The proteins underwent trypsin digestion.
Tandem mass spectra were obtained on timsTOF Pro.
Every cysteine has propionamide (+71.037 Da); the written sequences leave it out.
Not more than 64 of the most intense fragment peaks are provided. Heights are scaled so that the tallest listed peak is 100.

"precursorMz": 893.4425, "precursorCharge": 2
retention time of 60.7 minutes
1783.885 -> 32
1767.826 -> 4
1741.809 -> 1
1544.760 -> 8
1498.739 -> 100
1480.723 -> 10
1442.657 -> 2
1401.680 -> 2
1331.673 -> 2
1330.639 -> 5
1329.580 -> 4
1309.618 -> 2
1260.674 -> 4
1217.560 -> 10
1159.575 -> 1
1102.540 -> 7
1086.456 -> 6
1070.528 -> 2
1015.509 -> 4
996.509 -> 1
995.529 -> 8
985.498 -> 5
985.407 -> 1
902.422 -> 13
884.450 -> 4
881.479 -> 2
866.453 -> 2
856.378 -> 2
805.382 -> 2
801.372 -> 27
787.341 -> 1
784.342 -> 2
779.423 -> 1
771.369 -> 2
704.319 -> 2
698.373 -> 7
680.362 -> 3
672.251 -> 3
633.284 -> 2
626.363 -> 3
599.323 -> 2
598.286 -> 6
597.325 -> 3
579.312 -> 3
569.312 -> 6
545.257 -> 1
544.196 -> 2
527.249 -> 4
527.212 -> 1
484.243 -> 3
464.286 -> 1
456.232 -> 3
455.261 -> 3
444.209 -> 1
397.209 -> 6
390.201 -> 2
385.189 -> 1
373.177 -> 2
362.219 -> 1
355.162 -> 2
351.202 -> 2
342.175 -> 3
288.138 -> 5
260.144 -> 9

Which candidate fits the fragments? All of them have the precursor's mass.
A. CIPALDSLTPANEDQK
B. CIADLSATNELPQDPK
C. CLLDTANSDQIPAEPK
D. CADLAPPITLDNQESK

A - CIPALDSLTPANEDQK.

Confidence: 99%
Annotation: [(260.14, "a2"), (288.14, "b2"), (373.18, "y3-17"), (385.19, "b3"), (390.20, "y3"), (397.21, "int PALD"), (456.23, "b4"), (484.24, "int PALDS"), (527.21, "int PANED"), (569.31, "b5"), (597.33, "int PALDSL"), (633.28, "y5"), (704.32, "y6"), (771.37, "b7"), (784.34, "y7-17"), (801.37, "y7"), (866.45, "b8-18"), (884.45, "b8"), (902.42, "y8"), (985.50, "b9"), (1015.51, "y9"), (1102.54, "y10"), (1217.56, "y11"), (1330.64, "y12"), (1401.68, "y13"), (1480.72, "y14-18"), (1498.74, "y14")]